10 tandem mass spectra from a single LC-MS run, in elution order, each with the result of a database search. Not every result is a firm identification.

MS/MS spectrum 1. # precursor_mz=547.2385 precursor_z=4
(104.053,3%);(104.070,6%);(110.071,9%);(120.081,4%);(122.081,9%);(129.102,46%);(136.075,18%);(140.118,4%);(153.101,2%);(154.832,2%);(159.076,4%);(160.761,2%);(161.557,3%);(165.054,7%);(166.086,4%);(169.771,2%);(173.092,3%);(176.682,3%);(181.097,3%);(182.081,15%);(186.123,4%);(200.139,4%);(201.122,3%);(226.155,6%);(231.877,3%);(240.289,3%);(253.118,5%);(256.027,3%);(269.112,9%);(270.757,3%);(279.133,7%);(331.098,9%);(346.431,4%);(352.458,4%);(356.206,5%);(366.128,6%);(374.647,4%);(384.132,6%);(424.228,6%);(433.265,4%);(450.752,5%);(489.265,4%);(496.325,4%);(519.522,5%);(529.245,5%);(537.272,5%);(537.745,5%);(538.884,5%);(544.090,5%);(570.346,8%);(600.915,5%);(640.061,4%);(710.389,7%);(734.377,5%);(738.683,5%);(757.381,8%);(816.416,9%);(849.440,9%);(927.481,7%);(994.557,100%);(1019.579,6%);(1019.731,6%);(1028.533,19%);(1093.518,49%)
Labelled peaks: nothing assigned
Proposed sequence: no peptide assigned

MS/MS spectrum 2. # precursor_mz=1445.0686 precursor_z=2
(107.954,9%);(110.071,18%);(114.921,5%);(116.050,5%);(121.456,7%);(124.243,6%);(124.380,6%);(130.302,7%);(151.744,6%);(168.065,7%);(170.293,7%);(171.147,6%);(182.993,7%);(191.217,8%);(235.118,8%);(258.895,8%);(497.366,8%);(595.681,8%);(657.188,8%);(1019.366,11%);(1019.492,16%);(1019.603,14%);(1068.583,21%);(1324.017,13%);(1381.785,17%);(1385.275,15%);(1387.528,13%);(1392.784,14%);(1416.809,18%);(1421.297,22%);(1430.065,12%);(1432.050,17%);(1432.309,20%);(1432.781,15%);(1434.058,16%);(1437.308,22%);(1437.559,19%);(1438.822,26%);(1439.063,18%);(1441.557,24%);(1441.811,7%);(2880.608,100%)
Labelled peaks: nothing assigned
Proposed sequence: not identified

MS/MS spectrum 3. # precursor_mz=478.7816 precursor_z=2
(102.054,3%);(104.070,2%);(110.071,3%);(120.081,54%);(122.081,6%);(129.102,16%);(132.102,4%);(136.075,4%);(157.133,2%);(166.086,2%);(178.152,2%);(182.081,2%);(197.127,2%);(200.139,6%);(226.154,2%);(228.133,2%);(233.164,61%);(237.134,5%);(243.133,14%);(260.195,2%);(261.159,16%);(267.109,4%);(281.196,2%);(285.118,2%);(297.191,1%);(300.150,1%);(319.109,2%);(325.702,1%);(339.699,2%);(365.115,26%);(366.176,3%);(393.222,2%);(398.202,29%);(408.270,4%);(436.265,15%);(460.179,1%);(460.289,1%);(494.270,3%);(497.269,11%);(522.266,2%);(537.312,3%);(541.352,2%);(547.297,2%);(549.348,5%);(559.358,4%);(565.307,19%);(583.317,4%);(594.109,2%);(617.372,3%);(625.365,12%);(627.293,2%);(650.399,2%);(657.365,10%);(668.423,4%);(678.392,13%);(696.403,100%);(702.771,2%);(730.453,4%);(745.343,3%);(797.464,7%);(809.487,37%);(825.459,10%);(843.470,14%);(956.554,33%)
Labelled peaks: 132.102 y1; 398.202 y3; 497.269 y4; 625.365 y5; 696.403 y6; 809.487 y7; 261.159 b2; 460.289 b4; 559.358 b5; 825.459 b7; 243.133 y2-H2O; 678.392 y6-H2O; 339.699 y6-H2O++; 541.352 b5-H2O; 233.164 a2; 797.464 a7; 956.554 p; 200.139 AK internal; 237.134 VH internal; 267.109 HE internal; 366.176 VHE internal; 436.265 AKVH internal; 494.270 KVHE internal; 102.054 imm E; 110.071 imm H; 120.081 imm F
Proposed sequence: FLAKVHEL
Confidence: almost certain, 98%
Close rivals: none found
Intensity explained: 73%
Cleavages seen: 6 of 7

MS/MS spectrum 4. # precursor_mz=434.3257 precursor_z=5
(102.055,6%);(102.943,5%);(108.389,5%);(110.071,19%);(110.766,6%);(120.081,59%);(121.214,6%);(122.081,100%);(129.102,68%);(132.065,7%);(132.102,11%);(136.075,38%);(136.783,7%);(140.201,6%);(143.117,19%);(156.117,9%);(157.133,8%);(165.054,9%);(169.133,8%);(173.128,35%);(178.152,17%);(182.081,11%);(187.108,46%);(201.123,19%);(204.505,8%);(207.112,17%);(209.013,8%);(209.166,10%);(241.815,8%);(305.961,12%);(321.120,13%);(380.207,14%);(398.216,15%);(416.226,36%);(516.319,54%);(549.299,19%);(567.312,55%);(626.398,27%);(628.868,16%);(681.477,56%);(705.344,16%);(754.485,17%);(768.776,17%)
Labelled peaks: nothing assigned
Proposed sequence: no confident match

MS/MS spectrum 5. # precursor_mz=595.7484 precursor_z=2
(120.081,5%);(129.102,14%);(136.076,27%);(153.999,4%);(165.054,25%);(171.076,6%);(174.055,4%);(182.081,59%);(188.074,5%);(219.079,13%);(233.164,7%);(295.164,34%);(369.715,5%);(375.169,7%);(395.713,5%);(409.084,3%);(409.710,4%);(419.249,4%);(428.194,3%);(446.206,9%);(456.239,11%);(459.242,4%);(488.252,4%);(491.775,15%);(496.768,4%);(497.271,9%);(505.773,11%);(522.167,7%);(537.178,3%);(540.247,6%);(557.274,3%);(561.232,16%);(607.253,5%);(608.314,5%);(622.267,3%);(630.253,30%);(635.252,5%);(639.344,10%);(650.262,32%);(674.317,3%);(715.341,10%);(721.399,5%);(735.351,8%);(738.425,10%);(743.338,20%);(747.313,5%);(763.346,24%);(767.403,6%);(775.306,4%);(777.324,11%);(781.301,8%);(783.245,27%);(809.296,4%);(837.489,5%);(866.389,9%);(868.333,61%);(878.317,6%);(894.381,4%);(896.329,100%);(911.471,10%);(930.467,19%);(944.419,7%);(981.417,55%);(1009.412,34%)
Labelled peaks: nothing assigned
Proposed sequence: not identified

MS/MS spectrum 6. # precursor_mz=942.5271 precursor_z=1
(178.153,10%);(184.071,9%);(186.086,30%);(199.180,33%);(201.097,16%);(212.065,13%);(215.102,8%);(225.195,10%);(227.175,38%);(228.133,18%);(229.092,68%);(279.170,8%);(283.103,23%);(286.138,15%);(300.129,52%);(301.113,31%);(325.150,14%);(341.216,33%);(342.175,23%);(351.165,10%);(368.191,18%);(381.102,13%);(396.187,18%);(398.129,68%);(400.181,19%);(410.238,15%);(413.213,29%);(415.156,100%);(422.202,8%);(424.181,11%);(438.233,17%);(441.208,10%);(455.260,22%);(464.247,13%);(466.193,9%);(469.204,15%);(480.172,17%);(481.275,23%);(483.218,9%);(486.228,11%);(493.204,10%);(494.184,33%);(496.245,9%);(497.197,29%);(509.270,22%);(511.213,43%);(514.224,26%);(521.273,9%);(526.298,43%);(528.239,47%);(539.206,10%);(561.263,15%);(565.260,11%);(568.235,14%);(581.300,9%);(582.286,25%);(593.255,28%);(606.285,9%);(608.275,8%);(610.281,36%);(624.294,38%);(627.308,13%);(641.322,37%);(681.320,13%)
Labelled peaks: 227.175 b2; 341.216 b3; 455.260 b4; 526.298 b5; 641.322 b6; 438.233 b4-NH3; 509.270 b5-NH3; 624.294 b6-NH3; 199.180 a2
Proposed sequence: ILNNADVAL
Confidence: highly likely, 90%
Close rivals: none found
Intensity explained: 20%
Cleavages seen: 5 of 8

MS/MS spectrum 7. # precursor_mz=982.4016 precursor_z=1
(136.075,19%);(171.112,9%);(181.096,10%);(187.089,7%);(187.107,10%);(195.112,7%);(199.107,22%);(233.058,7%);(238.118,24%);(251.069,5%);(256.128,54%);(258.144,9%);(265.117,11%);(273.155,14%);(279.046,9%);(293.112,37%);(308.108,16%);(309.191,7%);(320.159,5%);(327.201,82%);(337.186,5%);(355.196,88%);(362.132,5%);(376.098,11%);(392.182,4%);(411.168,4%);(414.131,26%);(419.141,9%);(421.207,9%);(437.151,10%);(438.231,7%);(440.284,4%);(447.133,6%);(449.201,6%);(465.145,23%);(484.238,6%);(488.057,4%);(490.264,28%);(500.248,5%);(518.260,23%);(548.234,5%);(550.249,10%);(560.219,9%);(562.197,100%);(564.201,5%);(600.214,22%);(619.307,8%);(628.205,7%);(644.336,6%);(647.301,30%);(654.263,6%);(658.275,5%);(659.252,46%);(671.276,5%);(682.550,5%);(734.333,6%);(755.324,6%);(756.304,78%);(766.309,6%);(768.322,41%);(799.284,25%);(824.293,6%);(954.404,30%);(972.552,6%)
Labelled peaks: 465.145 y4; 562.197 y5; 320.159 b3; 421.207 b4; 518.260 b5; 619.307 b6; 734.333 b7; 447.133 y4-H2O; 500.248 b5-H2O; 490.264 a5
Proposed sequence: ATFTPTDDD
Confidence: highly likely, 95%
Close rivals: none found
Intensity explained: 19%
Cleavages seen: 5 of 8

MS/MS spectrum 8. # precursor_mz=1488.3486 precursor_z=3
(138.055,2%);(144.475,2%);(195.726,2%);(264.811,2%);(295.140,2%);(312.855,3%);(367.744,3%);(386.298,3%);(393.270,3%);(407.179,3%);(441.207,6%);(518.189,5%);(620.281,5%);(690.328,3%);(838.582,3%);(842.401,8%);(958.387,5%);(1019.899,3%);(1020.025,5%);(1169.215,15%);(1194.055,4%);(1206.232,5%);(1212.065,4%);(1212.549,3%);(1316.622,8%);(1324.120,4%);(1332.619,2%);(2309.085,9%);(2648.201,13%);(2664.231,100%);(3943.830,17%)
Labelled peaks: nothing assigned
Proposed sequence: unknown

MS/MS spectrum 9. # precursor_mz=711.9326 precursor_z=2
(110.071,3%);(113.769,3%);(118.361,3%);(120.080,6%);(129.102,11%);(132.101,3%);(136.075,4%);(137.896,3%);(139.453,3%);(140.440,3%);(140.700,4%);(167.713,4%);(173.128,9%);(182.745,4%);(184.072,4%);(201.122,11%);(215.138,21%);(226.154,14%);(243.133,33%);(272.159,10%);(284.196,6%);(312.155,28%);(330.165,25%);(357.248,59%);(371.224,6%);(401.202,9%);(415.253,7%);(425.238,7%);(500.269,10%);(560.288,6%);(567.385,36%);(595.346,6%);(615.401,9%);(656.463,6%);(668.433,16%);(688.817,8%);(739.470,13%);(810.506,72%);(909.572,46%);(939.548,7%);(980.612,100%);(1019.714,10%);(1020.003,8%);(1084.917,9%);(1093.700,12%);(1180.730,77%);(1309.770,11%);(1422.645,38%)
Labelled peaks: 132.101 y1; 357.248 y3; 567.385 y5; 668.433 y6; 739.470 y7; 810.506 y8; 909.572 y9; 980.612 y10; 1093.700 y11; 1180.730 y12; 1309.770 y13; 243.133 b2; 330.165 b3; 312.155 b3-H2O; 425.238 b4-H2O; 595.346 b6-H2O; 215.138 a2; 173.128 SI-CO internal; 201.122 SI internal; 226.154 PK internal; 272.159 SIA internal; 284.196 IAV internal; 401.202 ESIA internal
Proposed sequence: IESIAVAATPIPKL
Confidence: almost certain, 99%
Close rivals: none found
Intensity explained: 77%
Cleavages seen: 11 of 13

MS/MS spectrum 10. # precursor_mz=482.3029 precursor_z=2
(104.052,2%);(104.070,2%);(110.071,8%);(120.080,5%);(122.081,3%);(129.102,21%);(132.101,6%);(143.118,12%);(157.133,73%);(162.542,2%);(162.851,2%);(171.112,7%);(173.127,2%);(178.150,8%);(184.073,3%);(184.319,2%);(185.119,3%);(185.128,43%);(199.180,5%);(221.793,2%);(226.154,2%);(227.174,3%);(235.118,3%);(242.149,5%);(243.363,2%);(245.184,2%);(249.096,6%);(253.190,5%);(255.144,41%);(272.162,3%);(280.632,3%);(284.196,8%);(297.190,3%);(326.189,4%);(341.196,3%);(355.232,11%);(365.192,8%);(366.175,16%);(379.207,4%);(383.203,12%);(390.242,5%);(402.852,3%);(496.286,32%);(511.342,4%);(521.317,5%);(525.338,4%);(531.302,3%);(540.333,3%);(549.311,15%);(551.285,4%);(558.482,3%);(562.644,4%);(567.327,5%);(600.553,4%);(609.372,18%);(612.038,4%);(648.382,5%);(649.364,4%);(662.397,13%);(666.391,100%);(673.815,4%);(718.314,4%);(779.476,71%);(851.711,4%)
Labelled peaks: nothing assigned
Proposed sequence: unknown

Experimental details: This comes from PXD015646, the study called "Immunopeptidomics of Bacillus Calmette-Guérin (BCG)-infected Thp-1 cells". Sample details: organism: Homo sapiens infected with Mycobacterium bovis BCG; strain: THP-1; material: macrophage-like cells (PMA-differentiated); treatment: infection with BCG-GFP; extract: HLA class I-bound peptides (W6/32 immunoprecipitation); fraction: pooled odd HPLC fractions. Keep in mind that nobody digested this sample with a protease before measuring it. Tandem mass spectra were obtained on Orbitrap Fusion Lumos.